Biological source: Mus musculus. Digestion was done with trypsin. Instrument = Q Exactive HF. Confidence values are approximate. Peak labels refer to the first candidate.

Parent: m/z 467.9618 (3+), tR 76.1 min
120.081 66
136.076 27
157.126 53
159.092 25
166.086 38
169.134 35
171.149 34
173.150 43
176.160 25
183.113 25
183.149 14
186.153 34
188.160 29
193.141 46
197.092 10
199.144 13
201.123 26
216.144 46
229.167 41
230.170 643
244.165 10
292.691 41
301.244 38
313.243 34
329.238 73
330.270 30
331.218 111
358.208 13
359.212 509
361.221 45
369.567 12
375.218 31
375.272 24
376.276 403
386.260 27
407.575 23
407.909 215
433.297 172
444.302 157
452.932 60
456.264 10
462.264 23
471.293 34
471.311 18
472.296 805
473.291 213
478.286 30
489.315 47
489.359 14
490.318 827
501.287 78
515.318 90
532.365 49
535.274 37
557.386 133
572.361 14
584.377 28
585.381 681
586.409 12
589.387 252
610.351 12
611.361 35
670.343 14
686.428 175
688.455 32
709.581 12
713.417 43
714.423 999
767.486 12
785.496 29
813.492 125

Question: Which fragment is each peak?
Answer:
376.276: y1 +K(+229.16)
490.318: y2 +N
589.387: y3 +V
688.455: y4 +V
359.212: b1 +(+229.16)-E
472.296: b2 +L
585.381: b3 +L
714.423: b4 +E
813.492: b5 +V
473.291: y2-NH3
572.361: y3-NH3
331.218: a1
444.302: a2
557.386: a3
686.428: a4
785.496: a5
171.149: int. VV-CO
199.144: int. VV
230.170: tag ion

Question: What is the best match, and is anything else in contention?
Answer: (+229.16)-ELLEVVNK(+229.16)
Posterior probability: 99%

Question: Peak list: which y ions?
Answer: y1, y2, y3 and y4.

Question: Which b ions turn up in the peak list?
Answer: b1, b2, b3, b4 and b5.

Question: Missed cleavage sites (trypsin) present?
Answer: No missed sites.